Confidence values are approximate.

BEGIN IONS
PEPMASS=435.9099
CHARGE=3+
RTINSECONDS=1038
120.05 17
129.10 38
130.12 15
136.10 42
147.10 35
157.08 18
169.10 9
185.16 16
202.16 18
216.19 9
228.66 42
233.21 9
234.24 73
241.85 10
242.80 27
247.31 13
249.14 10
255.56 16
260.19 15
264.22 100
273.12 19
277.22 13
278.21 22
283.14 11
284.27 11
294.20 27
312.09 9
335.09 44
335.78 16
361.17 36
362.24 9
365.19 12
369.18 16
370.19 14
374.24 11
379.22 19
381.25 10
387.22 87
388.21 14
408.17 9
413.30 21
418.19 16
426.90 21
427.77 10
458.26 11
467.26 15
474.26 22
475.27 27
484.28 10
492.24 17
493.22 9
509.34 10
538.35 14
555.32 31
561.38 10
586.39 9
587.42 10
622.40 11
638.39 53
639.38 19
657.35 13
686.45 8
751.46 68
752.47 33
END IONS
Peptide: SGKNPALYNTIK
Certainty: near certain, 99%
PTMs: none
Theoretical neutral mass: 1304.7089 Da
Intensity explained: 48%
Cleavages seen: 9 of 11
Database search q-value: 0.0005
Taxon: Ruminiclostridium cellulolyticum
Precursor neutral mass: 1304.708 Da
Order taken from the database: S1-K3
Ion assignments:
y1 147.10
y2 260.19
y3 361.17
y4 475.27
y5 638.39
y6 751.46
b3 273.12
b4 387.22
b5 484.28
b5^2+ 242.80
b6 555.32
b6^2+ 278.21
b7^2+ 335.09
y1-18 129.10
y4-17 458.26
b4-18 369.18
b5-17 467.26
immonium Y 136.10
y3 isotope 362.24
b4 isotope 388.21
y5 isotope 639.38
y6 isotope 752.47

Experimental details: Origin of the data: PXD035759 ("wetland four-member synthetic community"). Recorded for this sample: organism: Ruminiclostridium cellulolyticum + Desulfovibrio vulgaris + Methanospirillum hungatei + Methanosaeta concilii; strain: H10 + Hildenborough + JF-1 + GP6; material: cells (quad-culture cell pellet); medium: modified VM medium with 10 g/L cellulose. The proteins had been digested by trypsin. Spectra were recorded on LTQ Orbitrap Elite using HCD fragmentation. Fragments were measured at unit resolution, so match them within 0.5 m/z.